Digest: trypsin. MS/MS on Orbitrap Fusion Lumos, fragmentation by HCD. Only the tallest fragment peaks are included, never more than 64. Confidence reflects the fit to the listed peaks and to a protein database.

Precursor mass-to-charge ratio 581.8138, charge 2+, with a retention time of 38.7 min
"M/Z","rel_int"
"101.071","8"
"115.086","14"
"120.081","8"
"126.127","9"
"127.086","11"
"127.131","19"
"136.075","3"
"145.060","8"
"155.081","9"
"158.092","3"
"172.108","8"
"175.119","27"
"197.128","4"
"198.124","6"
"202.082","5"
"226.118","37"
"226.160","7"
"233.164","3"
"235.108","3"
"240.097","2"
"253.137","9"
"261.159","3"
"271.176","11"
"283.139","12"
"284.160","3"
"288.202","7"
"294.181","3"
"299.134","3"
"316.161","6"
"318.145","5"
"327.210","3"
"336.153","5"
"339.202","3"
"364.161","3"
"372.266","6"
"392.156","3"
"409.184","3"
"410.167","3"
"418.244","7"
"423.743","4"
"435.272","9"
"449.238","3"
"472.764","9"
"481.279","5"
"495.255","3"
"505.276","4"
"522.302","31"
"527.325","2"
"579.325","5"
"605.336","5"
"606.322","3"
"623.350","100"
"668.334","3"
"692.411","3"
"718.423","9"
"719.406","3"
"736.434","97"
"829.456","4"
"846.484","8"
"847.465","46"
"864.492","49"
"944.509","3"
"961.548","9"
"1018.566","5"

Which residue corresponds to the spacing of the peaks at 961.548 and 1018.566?
The gap is 57.018, which matches glycine (G), residue mass 57.021.

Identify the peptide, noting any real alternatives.
SGGPQLTSFLR (confidence 99%)

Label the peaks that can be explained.
y1 175.119, y2 288.202, y3 435.272, y4 522.302, y5 623.350, y6 736.434, y7 864.492, y8 961.548, y8++ 481.279, y9 1018.566, b2 145.060, b3 202.082, b4 299.134, y1-NH3 158.092, y2-NH3 271.176, y3-NH3 418.244, y4-NH3 505.276, y5-H2O 605.336, y5-NH3 606.322, y6-H2O 718.423, y6-NH3 719.406, y7-H2O 846.484, y7-NH3 847.465, y7-H2O++ 423.743, y8-NH3 944.509, y8-NH3++ 472.764, b5-H2O 409.184, b5-NH3 410.167, int GP-CO 127.086, int GP 155.081, int PQ-CO 198.124, int PQ 226.118, int FL-CO 233.164, int SF 235.108, int FL 261.159, int GPQ 283.139, int TSF-H2O 318.145, int TSF 336.153, int PQL 339.202, int LTSF 449.238, imm. Q 101.071, imm. F 120.081

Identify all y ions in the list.
y1, y2, y3, y4, y5, y6, y7, y8 and y9.